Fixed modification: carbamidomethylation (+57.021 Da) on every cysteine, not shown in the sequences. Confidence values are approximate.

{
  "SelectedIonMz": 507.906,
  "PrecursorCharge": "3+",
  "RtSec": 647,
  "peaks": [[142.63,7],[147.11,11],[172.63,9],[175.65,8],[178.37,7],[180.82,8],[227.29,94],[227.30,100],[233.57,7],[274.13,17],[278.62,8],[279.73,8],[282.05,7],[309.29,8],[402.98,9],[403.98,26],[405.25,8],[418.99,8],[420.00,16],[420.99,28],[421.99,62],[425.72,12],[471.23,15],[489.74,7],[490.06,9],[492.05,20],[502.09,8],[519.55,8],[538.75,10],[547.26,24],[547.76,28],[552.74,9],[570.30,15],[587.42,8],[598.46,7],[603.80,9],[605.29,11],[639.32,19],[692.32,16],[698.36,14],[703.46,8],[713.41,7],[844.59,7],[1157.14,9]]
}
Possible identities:
- EDALNETRESETK	90%
Modifications: none
Elemental formula: C60H100N18O28
Monoisotopic mass: 1520.6954 Da
Share of listed intensity explained: 15%
Cleavages seen: 5 of 12
Order taken from the database: E1-D2, N5-E6, T7-T12
Peak identities: y9++ isotope 547.76, y9++ 547.26, y11++ 639.32, y7++ 425.72, y1 147.11, y9-NH3++ 538.75, y10++ 603.80
Another precursor seems to contribute: RDQAVM(ox)ISGESGAGK [z=3] - b4 471.23, b5 570.30, y7 605.29, y8 692.32

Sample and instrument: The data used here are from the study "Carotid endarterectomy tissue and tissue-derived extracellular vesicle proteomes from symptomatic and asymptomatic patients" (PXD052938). The sample derives from Homo sapiens. Carotid endarterectomy specimens from symptomatic and asymptomatic patients were dissected into the maximally diseased plaque zone and adjacent marginal zones. Extracellular vesicles were isolated from each region and profiled by label-free proteomics alongside a subset of intact tissues. The aim is to see how the plaque vesicle proteome differs by symptom status and tissue region. Protease: trypsin. The measurements used Orbitrap Exploris 480 as the mass spectrometer and HCD for fragmentation.